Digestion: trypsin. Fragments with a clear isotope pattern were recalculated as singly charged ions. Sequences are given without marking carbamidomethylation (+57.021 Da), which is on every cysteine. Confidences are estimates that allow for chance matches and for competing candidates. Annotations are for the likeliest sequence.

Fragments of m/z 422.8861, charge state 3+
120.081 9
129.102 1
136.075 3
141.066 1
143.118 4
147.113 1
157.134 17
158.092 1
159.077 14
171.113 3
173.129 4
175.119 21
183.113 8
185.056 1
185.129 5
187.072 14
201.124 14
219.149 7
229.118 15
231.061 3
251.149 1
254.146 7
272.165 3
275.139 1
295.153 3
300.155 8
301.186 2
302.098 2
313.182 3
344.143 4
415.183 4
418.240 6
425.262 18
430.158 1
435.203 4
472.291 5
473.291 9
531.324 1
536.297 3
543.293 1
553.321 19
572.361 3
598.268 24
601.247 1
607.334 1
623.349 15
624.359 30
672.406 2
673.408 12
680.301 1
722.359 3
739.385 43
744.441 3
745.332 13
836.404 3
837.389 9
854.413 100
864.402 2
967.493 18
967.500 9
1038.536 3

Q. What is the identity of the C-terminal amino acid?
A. R = arginine.

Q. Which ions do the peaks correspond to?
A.
- 175.119: y1
- 425.262: y3
- 553.321: y4
- 624.359: y5
- 739.385: y6
- 854.413: y7
- 967.493: y8
- 1038.536: y9
- 229.118: b2
- 300.155: b3
- 158.092: y1-NH3
- 295.153: y2-NH3
- 536.297: y4-NH3
- 607.334: y5-NH3
- 722.359: y6-NH3
- 836.404: y7-H2O
- 837.389: y7-NH3
- 201.124: a2
- 157.134: int(AL-CO)
- 159.077: int(DA-CO)
- 185.129: int(AL)
- 187.072: int(DA)
- 231.061: int(DD)
- 251.149: int(LH)
- 302.098: int(DDA)
- 344.143: int(LDD)
- 415.183: int(DALD)
- 430.158: int(DDAQ)

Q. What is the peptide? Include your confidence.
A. IDALDDAQLHR - near certain